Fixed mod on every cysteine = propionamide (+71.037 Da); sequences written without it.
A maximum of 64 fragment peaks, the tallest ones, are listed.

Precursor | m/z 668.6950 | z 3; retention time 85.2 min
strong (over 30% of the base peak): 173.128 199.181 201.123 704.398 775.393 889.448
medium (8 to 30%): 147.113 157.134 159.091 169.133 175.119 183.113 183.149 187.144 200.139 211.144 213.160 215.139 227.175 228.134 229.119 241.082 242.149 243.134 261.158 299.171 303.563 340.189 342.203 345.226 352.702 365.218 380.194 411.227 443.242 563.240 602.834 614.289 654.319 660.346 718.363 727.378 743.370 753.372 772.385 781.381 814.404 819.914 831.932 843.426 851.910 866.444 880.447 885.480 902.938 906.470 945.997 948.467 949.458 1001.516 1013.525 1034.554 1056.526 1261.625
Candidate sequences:
- LLDLTEDGLKEEFNLVR: 99%
Calculated monoisotopic mass: 2003.0575 Da
Explained intensity: 29%
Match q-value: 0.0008
Source protein: Cytochrome P450 2D14 (CYP2D14, Q01361)
Taxon: Bos taurus
Precursor neutral mass: 2003.063 Da
Stretches of unproven order: T5-E6, G8-L9, E11-V16
Ion assignments:
y15^2	889.45
a2	199.18
y13^2	775.39
y1	175.12
y7	906.47
y14^2	831.93
b2	227.18
y16^2	946.00
y11^2	660.35
y8	1034.55
b3	342.20
y10^2	602.83
y15-18^2	880.45
b13-18^2	743.37

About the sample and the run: Sample from Bos taurus. The sample: strain: German Holstein; material: kidney cortex and medulla; medium: total mixed ration, 15% crude protein. Cleaved with trypsin. MS used: Q Exactive HF.